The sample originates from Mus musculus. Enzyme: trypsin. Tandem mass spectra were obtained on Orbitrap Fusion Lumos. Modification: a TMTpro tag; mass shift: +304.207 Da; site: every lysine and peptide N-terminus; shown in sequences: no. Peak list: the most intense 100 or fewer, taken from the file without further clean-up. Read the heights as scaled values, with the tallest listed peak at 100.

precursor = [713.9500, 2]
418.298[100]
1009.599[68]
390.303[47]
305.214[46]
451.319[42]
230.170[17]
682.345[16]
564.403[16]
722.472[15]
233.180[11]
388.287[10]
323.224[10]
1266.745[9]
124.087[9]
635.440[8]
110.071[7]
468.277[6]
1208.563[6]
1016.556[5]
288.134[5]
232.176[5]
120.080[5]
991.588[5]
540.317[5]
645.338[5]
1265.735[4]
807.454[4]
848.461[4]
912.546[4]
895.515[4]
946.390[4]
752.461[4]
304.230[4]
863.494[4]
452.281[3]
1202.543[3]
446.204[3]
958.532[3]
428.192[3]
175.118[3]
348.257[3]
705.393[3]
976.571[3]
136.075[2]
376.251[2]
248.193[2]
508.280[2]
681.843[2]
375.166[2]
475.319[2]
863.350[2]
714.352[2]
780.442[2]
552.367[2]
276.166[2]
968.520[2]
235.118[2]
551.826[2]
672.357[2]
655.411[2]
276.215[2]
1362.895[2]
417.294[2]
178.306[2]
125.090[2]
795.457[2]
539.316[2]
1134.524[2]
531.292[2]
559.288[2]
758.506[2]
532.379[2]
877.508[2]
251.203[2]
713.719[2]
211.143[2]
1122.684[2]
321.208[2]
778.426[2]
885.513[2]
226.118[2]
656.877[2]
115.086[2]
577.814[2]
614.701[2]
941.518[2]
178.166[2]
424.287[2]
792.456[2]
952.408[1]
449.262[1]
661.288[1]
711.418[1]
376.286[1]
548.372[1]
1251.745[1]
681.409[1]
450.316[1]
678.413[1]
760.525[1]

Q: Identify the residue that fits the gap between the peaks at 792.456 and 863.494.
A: Delta = 71.038; match: alanine (A) (residue mass 71.037).

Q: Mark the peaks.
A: y1 451.319; y2 564.403; y3 635.440; y4 722.472; y5 912.546; y6 1009.599; b1 418.298; b4 792.456; b5 863.494; b6 976.571; y5-NH3 895.515; y6-H2O 991.588; a1 390.303; internal PW[Trp->Kynurenin] 288.134; internal PW[Trp->Kynurenin]S 375.166; internal PW[Trp->Kynurenin]SA 446.204; internal PW[Trp->Kynurenin]SAL 559.288; tag ion 305.214

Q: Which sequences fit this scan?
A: IPW[Trp->Kynurenin]SALK, probability 90%

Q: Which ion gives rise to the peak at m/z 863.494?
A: The peak at m/z 863.494 is b5: the first 5 residues (IPWSA), charge 1+.